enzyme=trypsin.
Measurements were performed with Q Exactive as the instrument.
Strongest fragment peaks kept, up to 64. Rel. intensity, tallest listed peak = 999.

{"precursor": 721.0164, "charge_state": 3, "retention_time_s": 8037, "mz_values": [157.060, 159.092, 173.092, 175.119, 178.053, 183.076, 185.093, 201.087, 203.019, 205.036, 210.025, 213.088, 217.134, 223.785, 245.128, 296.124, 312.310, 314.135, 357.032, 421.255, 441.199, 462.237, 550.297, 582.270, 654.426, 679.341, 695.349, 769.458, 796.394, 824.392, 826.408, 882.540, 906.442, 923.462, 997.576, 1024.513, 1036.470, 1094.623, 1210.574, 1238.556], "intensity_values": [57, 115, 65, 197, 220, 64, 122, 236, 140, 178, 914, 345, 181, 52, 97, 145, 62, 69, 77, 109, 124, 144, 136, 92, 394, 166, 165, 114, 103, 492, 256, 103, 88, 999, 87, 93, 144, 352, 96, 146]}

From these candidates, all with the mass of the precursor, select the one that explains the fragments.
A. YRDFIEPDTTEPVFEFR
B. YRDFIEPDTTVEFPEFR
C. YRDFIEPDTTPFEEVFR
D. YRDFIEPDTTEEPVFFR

YRDFIEPDTTPFEEVFR, candidate C.

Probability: 0.99
Fragment annotation: 175.119 -> y1 | 185.093 -> int(PD-CO) | 213.088 -> int(PD) | 217.134 -> int(PF-CO) | 245.128 -> int(PF) | 296.124 -> int(PDT-H2O) | 314.135 -> int(PDT) | 421.255 -> y3 | 462.237 -> y7^2 | 550.297 -> y4 | 582.270 -> b4 | 679.341 -> y5 | 695.349 -> b5 | 796.394 -> a6 | 824.392 -> b6 | 826.408 -> y6 | 906.442 -> y7-NH3 | 923.462 -> y7 | 1024.513 -> y8 | 1036.470 -> b8 | 1210.574 -> a10 | 1238.556 -> b10